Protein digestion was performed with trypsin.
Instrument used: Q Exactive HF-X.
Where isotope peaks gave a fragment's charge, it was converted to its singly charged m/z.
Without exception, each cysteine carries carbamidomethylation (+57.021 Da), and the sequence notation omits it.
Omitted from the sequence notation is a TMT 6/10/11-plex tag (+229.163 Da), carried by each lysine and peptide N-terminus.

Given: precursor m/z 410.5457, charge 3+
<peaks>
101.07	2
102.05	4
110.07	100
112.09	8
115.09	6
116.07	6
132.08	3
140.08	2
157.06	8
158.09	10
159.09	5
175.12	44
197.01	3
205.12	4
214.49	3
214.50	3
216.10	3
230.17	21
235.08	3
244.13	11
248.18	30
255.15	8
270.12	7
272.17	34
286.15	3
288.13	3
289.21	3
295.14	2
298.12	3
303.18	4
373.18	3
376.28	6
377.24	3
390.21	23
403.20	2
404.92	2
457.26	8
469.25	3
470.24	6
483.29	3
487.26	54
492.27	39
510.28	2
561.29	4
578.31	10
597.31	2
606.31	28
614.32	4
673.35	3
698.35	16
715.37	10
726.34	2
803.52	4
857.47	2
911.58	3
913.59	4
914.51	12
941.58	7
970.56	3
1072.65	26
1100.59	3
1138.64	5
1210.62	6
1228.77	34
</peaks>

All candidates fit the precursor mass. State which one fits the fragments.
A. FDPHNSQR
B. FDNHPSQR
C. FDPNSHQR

Select B (FDNHPSQR). Matched ions (b and y): 5 for A, 8 for B and 4 for C.

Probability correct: 0.99
Labelled peaks: 101.07 Imm-Q; 110.07 Imm-H; 112.09 Imm-R-NH3; 158.09 y1-NH3; 175.12 y1; 216.10 int. SQ; 230.17 tag ion; 244.13 y4++; 286.15 y2-NH3; 303.18 y2; 373.18 y3-NH3; 377.24 b1; 390.21 y3; 469.25 y4-H2O; 470.24 y4-NH3; 487.26 y4; 492.27 b2; 578.31 a3; 606.31 b3; 726.34 b4-NH3